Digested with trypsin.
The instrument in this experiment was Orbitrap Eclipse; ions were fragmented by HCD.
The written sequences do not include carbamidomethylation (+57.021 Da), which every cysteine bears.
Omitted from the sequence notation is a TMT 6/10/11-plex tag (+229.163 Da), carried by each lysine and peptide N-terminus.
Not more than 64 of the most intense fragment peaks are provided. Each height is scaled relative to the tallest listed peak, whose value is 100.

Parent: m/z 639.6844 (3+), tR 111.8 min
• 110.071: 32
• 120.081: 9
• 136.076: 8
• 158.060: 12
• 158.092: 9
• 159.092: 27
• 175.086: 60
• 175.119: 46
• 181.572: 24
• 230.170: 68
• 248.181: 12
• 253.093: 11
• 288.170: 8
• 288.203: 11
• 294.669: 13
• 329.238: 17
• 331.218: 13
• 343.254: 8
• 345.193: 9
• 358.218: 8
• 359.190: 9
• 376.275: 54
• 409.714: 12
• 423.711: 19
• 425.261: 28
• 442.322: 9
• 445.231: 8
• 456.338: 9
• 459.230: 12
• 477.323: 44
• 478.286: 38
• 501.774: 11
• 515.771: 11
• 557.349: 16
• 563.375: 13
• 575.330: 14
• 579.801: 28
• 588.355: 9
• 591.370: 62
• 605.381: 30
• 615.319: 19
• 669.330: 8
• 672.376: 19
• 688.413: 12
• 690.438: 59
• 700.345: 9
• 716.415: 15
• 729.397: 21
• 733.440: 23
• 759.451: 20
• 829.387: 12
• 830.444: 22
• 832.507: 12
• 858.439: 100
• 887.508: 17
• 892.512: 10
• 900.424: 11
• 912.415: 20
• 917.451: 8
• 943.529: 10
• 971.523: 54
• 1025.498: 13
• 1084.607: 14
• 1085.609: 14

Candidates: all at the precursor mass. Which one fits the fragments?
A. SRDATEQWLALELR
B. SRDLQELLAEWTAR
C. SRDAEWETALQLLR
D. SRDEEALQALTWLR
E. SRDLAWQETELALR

Answer: D

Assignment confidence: 99%
Ions assigned: 230.170 (tag ion) | 175.119 (y1) | 579.801 (b8++) | 159.092 (immonium W) | 759.451 (y6) | 423.711 (b5++) | 615.319 (b9++) | 887.508 (y7) | 575.330 (y4) | 294.669 (b3++) | 459.230 (b6++) | 688.413 (y5) | 829.387 (b5-NH3) | 288.203 (y2) | 900.424 (b6-NH3) | 515.771 (b7++) | 158.092 (y1-NH3) | 359.190 (b4++) | 700.345 (b4-NH3) | 288.170 (y4++) | 917.451 (b6)